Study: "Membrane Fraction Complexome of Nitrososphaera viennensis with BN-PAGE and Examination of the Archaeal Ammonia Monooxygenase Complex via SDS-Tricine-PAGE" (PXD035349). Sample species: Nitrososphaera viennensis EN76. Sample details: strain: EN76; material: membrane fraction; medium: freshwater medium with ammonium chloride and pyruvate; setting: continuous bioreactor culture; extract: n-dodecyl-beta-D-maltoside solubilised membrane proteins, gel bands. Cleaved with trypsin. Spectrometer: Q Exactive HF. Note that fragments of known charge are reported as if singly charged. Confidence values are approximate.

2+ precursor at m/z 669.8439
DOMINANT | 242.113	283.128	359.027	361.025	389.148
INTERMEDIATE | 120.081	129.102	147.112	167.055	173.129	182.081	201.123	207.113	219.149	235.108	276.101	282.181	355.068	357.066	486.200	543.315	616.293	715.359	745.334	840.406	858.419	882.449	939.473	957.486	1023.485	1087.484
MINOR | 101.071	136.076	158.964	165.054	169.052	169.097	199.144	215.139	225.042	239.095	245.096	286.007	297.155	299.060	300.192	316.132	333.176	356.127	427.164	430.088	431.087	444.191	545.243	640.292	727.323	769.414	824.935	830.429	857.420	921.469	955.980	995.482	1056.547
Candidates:
  ELKDGDSIVVTY, highly likely, 90%
Modified residues: none | Formula: C59H95N13O22 | Theoretical neutral mass: 1337.6715 Da | Bonds covered: 5 of 11 | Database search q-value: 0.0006 | Protein's organism: Nitrososphaera viennensis | Specificity: one end was not made by the enzyme
Peak annotations: 136.076 = Y immonium | 182.081 = y1 | 215.139 = a2 | 282.181 = int(SIV-H2O) | 283.128 = y2 | 300.192 = int(SIV) | 640.292 = b6-H2O | 727.323 = b7-H2O | 745.334 = b7 | 830.429 = a8 | 840.406 = b8-H2O | 858.419 = b8 | 939.473 = b9-H2O | 957.486 = b9 | 1056.547 = b10